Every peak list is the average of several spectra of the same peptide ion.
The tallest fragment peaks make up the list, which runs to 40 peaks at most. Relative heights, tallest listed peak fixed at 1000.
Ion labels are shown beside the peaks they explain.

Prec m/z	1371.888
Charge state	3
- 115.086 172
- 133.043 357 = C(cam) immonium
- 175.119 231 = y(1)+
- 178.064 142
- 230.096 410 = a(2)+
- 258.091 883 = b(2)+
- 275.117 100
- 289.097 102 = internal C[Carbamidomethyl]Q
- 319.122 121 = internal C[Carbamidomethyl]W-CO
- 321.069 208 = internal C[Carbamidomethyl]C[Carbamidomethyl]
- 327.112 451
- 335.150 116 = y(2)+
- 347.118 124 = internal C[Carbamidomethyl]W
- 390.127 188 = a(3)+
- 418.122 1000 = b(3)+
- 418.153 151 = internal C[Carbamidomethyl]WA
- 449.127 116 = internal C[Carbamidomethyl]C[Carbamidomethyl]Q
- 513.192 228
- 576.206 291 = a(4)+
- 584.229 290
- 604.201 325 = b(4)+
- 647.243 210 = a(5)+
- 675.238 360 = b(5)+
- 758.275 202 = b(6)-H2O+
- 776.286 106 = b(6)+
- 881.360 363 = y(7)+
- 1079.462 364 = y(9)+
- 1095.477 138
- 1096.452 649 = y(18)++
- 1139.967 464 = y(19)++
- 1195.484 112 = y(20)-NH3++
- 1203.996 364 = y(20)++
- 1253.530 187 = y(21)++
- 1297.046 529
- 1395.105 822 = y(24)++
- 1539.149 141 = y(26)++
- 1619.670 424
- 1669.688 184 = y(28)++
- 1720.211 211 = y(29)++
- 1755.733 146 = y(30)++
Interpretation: PC[Carbamidomethyl]C[Carbamidomethyl]WATTC[Carbamidomethyl]C[Carbamidomethyl]QPVSVQSPC[Carbamidomethyl]C[Carbamidomethyl]RPPC[Carbamidomethyl]GQPTPC[Carbamidomethyl]STTC[Carbamidomethyl]R
Assignment confidence: high
Theoretical neutral mass: 4112.6429 Da | Matched intensity: 79% | Cleavages seen: 15 of 33 | Order not shown by the fragments: P1-C2, T7-C8, C9-Q10, P11-S13, P17-Q25, P26-T27, P28-T32

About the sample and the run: The material is from Homo sapiens. The spectra were recorded with HCD fragmentation.